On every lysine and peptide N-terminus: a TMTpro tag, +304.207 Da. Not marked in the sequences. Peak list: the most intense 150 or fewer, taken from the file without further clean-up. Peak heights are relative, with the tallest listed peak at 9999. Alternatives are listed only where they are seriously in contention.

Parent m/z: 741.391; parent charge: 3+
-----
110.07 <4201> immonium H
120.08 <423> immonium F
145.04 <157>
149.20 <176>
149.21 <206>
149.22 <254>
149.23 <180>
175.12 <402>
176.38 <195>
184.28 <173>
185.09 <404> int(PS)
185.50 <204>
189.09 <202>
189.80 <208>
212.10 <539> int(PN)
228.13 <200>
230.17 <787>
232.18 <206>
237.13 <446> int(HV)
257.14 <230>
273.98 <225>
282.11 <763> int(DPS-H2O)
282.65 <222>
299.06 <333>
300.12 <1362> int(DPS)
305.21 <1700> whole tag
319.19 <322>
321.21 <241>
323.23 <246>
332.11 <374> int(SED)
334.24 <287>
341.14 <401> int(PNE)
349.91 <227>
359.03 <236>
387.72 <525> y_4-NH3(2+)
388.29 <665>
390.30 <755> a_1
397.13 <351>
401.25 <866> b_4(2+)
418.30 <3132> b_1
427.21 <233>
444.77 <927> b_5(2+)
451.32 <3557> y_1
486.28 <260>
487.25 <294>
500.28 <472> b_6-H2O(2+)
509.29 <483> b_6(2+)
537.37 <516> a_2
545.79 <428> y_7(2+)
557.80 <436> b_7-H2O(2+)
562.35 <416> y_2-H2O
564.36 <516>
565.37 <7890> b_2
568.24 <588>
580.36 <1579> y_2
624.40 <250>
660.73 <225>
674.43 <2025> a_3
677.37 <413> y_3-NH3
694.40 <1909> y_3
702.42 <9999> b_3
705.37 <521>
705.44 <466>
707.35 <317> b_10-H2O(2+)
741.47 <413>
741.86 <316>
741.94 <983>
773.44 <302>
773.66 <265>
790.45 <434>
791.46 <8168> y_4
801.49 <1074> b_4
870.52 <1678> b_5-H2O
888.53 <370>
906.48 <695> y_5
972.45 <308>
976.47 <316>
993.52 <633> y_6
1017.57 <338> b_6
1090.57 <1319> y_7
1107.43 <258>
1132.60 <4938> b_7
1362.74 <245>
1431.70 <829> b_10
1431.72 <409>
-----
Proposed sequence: LFHVSEDPSDPNEK
Certainty: firm
Close rivals: -
Modified residues: only the fixed ones; Explained intensity: 82%; From protein: Glycogen debranching enzyme (Agl, F8VPN4); Residues: 1338-1351; Precursor neutral mass: 2221.151 Da; Order not fixed by the main ion series: none

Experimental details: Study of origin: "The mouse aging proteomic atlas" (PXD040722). Species of origin: Mus musculus. Experimental condition: strain: C57BL/6J; genotype: wild type; mixed in run: ages 6, 15, 24 and 30 months. The sample was digested using trypsin. The mass spectrometer used for acquisition was Orbitrap Fusion Lumos.